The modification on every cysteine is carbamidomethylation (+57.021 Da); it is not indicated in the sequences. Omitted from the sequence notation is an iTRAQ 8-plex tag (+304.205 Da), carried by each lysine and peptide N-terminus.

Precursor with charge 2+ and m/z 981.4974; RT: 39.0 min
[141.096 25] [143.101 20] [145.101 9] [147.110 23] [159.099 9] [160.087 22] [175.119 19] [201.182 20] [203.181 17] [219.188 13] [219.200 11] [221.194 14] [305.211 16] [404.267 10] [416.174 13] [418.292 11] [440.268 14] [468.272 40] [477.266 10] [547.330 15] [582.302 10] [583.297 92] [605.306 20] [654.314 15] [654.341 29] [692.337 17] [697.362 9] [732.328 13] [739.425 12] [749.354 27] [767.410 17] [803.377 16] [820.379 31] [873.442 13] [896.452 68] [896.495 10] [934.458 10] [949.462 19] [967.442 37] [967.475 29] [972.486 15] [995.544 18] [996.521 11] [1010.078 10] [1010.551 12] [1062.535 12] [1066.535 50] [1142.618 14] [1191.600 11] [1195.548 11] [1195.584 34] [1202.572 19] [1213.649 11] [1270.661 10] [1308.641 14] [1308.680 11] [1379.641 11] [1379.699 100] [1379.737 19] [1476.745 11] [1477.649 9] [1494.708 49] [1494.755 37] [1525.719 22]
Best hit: YDALEVFAGSGTSGQR, probability 0.99
Molecular formula: C78[13C]7H132N23[15N]O29 | Precursor error: +0.3 ppm | Explained intensity: 58% | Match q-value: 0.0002 | From protein: Procollagen C-endopeptidase enhancer 1 (Pcolce, Q61398) | Residues: 91-106 | Observed mass: 1960.980 Da | Stretches of unproven order: G11-Q15
Interpreted peaks: y1 = 175.119, y6 = 605.306, y7 = 692.337, y8 = 749.354, y9 = 820.379, y10 = 967.475, y11 = 1066.535, y12 = 1195.584, y13 = 1308.641, y14 = 1379.699, y15 = 1494.708, b1 = 468.272, b2 = 583.297, b3 = 654.341, b4 = 767.410, b5 = 896.452, b6 = 995.544, b7 = 1142.618, b8 = 1213.649, b9 = 1270.661, y8-NH3 = 732.328, y9-NH3 = 803.377, y10-H2O = 949.462, a4 = 739.425, p-H2O^2 = 972.486, intact tag = 305.211

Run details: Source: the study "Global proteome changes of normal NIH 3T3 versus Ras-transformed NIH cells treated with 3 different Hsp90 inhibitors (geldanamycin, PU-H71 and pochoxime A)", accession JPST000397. Source organism: Mus musculus. The sample: material: cultured fibroblast cells; time: 24 h treatment; medium: DMEM with 10% fetal bovine serum; mixed in run: normal NIH-3T3 and Ras-transformed NIH-3T3 cells treated with vehicle (DMSO), geldanamycin, PU-H71 or pochoxime A. The digest was prepared with trypsin. What were the spectra measured on? TripleTOF 5600.